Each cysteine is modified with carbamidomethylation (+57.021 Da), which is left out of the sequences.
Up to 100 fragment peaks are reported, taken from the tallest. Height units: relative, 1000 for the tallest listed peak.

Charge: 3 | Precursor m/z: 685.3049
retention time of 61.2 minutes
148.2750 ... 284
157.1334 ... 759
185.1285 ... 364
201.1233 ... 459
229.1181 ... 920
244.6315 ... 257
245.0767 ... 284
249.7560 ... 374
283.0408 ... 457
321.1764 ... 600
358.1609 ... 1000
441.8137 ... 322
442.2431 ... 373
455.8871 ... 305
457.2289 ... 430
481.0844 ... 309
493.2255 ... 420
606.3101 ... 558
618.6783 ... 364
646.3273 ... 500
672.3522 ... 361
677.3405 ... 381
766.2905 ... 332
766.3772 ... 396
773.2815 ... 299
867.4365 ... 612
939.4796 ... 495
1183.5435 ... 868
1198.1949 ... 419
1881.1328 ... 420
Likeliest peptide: VEEVYEGGPECQALGDSSK
ID confidence: probable
Modified residues: only the fixed ones; Elemental formula: C85H132N22O35S; Calculated mass: 2052.8946 Da; Protein's organism: Sparus aurata; Observed mass: 2052.893 Da
Ion assignments:
a2: 201.12
b2: 229.12
y3: 321.18
b3: 358.16
b4: 457.23
y5: 493.23
y6: 606.31
y7: 677.34

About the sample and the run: The biological material was derived from Sparus aurata. Sample conditions: material: liver; trial: net handling; time: 45 days. The digesting enzyme was trypsin. Measured on Q Exactive.